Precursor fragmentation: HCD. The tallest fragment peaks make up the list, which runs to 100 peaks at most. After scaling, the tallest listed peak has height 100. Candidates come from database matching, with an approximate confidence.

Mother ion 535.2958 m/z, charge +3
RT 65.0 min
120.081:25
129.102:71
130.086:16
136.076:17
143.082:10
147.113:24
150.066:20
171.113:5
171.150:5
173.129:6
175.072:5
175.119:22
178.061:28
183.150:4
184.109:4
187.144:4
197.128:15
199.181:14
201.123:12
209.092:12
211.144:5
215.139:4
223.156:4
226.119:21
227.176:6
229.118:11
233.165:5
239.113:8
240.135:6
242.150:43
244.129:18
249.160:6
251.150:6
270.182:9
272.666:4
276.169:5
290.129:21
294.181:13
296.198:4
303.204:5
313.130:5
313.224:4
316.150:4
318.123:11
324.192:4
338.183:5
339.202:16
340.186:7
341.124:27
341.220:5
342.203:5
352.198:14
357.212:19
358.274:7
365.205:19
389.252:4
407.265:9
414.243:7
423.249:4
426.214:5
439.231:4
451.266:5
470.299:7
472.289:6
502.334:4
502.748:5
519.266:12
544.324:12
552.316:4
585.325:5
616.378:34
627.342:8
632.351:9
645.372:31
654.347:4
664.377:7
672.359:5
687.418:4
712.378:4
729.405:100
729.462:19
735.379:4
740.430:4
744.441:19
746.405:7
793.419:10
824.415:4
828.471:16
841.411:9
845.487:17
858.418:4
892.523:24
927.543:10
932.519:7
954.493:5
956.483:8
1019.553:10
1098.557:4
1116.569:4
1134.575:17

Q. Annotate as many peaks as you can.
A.
147.113 y(1)
294.181 y(2)
407.265 y(3)
544.324 y(4)
272.666 y(4)++
645.372 y(5)
744.441 y(6)
845.487 y(7)
423.249 y(7)++
932.519 y(8)
1019.553 y(9)
1134.575 y(10)
244.129 b(2)
357.212 b(3)
470.299 b(4)
585.325 b(5)
672.359 b(6)
129.102 y(1)-H2O
130.086 y(1)-NH3
276.169 y(2)-H2O
389.252 y(3)-H2O
414.243 y(7)-H2O++
1116.569 y(10)-H2O
226.119 b(2)-H2O
339.202 b(3)-H2O
340.186 b(3)-NH3
654.347 b(6)-H2O
316.150 internal LDS
338.183 internal VTH
342.203 internal LLD
352.198 internal THL
439.231 internal TVTH
451.266 internal VTHL
120.081 imm(F)

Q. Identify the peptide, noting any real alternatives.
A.
* DKLLDSSTVTHLFK, confident

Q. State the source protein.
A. Proteasome subunit alpha type-6 (PSMA6, P60900), residues 58 to 71.